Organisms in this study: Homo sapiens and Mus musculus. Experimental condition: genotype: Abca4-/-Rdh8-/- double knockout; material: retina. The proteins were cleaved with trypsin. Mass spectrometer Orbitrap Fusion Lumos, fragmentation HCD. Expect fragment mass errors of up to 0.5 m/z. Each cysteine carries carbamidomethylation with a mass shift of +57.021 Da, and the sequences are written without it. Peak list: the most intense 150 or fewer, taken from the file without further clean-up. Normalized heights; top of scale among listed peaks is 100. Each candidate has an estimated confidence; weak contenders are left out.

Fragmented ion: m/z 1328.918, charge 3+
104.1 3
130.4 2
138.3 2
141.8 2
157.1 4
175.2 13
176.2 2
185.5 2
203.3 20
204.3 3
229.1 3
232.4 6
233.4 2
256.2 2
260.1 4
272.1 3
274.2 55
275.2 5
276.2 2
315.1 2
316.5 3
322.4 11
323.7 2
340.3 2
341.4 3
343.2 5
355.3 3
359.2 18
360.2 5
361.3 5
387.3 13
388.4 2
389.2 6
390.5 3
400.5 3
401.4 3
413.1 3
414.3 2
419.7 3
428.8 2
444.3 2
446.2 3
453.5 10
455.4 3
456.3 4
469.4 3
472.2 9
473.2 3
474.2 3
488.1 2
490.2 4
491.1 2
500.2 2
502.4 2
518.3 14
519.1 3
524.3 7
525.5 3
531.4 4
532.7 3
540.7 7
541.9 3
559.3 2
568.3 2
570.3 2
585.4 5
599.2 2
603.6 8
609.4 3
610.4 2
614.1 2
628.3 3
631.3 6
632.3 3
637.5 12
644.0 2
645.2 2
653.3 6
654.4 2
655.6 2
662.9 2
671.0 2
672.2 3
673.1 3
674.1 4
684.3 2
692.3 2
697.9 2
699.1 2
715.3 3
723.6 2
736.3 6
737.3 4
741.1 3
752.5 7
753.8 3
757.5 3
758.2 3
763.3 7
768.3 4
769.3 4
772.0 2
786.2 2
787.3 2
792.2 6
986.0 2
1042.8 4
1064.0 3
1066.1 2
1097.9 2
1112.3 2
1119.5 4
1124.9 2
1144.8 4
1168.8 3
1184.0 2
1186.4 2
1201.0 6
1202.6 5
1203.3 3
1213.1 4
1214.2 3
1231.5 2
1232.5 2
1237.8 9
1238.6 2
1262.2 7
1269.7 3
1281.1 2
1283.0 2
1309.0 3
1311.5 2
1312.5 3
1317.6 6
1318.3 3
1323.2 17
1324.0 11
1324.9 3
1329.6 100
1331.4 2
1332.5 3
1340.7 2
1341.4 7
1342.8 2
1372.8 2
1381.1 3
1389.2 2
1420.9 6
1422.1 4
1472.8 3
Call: MAAISESNINLCGSHCGVSIGEDGPSQ[+0.9840]M[+15.9949]ALEDLAMFR
Conf.: 0.30
Alternatives: MAAISESNIN[+0.9840]LCGSHCGVSIGEDGPSQM[+15.9949]ALEDLAMFR (prob. 0.15); MAAISESN[+0.9840]INLCGSHCGVSIGEDGPSQM[+15.9949]ALEDLAMFR (prob. 0.15); MAAISESNINLCGSHCGVSIGEDGPSQM[+15.9949]ALEDLAMFR as its M+1 isotope (prob. 0.05); another sequence or form (prob. 0.35)
What each peak is (first sequence): y1 or a2 (175.2), b2 (203.3), b3 (274.2), y2 (322.4), a4 (359.2), b4 (387.3), b4 13C (388.4), y3 (453.5), y4 (524.3), y4 13C (525.5), b6-H2O (585.4), b6 (603.6), y5 (637.5), y6 (752.5), y14^2+ (792.2), y22^2+ (1201.0), y25^2+ (1341.4)